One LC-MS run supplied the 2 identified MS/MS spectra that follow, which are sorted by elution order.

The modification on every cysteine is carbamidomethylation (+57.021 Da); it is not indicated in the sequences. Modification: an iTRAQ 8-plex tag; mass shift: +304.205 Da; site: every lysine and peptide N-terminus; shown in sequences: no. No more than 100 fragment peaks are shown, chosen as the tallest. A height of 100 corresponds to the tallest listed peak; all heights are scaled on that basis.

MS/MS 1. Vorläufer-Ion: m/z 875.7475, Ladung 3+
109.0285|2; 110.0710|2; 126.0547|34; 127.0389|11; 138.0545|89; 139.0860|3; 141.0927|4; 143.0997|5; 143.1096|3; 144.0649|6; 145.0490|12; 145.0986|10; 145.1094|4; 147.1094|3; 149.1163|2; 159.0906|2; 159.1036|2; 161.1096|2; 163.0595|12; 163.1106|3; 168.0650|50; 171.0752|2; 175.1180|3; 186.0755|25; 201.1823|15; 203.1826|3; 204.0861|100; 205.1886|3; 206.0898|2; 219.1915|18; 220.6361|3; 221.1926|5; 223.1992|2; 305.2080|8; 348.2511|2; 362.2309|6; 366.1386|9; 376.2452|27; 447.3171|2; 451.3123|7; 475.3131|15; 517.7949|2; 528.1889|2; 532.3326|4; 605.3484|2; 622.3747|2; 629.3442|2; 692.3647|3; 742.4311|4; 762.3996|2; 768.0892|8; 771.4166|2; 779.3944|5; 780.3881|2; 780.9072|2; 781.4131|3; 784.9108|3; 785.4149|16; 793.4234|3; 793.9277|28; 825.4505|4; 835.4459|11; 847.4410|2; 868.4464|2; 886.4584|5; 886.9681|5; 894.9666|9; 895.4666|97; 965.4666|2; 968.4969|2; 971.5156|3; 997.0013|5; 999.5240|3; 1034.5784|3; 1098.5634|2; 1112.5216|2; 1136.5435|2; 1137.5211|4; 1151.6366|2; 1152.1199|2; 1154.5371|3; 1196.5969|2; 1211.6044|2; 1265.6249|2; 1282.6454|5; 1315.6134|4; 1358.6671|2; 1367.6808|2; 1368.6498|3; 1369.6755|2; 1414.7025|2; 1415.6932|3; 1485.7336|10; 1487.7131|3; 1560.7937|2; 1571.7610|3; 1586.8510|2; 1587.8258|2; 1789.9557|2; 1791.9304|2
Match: AVGCSWGN(HexNAc2Hex3Fuc1)K (90%)
Fragment matches:
138.0545: HexNAc fragment
144.0649: HexNAc fragment
159.0906: immonium W
168.0650: HexNAc-2H2O
186.0755: HexNAc-H2O
204.0861: HexNAc
305.2080: intact tag
348.2511: a1
366.1386: HexHexNAc
376.2452: b1
447.3171: a2
451.3123: y1
475.3131: b2
528.1889: Hex2HexNAc
532.3326: b3
605.3484: y3-NH3
622.3747: y3
692.3647: b4
779.3944: b5
793.9277: Y0^2
895.4666: Y1^2
965.4666: b6
968.4969: Y1+Fuc^2
997.0013: Y2^2
1136.5435: b8
1211.6044: y8
1586.8510: Y0

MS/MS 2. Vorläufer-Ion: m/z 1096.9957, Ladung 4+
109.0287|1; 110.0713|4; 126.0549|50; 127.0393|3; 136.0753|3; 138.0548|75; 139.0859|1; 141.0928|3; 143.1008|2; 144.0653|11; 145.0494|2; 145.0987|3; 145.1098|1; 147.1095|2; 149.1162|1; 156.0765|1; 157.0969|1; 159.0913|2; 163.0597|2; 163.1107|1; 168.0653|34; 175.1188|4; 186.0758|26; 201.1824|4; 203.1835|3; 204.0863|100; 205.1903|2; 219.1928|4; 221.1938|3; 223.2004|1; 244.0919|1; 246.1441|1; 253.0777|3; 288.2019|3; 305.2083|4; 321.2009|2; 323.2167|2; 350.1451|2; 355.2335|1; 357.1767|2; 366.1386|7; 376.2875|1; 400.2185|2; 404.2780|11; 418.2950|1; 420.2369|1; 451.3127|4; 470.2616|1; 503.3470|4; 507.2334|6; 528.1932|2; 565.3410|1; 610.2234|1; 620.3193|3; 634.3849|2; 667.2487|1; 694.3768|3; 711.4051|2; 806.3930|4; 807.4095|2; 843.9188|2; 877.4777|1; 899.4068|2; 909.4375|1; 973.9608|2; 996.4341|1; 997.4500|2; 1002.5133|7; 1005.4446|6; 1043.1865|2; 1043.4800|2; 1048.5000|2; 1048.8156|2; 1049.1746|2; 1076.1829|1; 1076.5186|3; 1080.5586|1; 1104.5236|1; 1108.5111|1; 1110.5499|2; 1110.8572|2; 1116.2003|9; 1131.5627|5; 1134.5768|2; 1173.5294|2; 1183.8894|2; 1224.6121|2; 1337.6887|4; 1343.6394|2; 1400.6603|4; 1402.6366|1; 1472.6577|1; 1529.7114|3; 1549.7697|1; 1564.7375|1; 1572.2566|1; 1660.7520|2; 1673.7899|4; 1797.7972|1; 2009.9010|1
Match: VVMNESGIPDHMEGPDEPVWISNMR with an N-glycan of about 1241 Da, composition not settled (90%)
Fragment matches:
110.0713: immonium H
138.0548: HexNAc fragment
144.0653: HexNAc fragment
159.0913: immonium W
168.0653: HexNAc-2H2O
175.1188: y1
186.0758: HexNAc-H2O
204.0863: HexNAc
244.0919: internal NE
350.1451: internal PDH
366.1386: HexHexNAc
376.2875: a1
404.2780: b1
503.3470: b2
507.2334: y4
528.1932: Hex2HexNAc
620.3193: y5
634.3849: b3
667.2487: internal PDHMEG
806.3930: y6
877.4777: b5
899.4068: y15^2
996.4341: y17-H2O^2
1002.5133: y8
1005.4446: y17^2
1048.5000: Y0^3
1116.2003: Y1^3
1131.5627: y9
1183.8894: Y2^3
1343.6394: y11
1400.6603: y12
1529.7114: y13
1572.2566: Y0^2
1660.7520: y14
1673.7899: Y1^2
1797.7972: y15
2009.9010: y17

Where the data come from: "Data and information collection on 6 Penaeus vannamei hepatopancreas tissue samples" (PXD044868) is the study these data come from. The sample was sourced from Penaeus vannamei. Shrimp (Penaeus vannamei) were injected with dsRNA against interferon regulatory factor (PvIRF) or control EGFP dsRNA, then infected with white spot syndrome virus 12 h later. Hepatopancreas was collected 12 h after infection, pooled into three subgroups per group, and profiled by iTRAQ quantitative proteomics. Sample conditions: material: hepatopancreas; treatment: white spot syndrome virus infection; time: 12 h post infection. Digestion protease: trypsin. For these measurements the instrument was Q Exactive HF.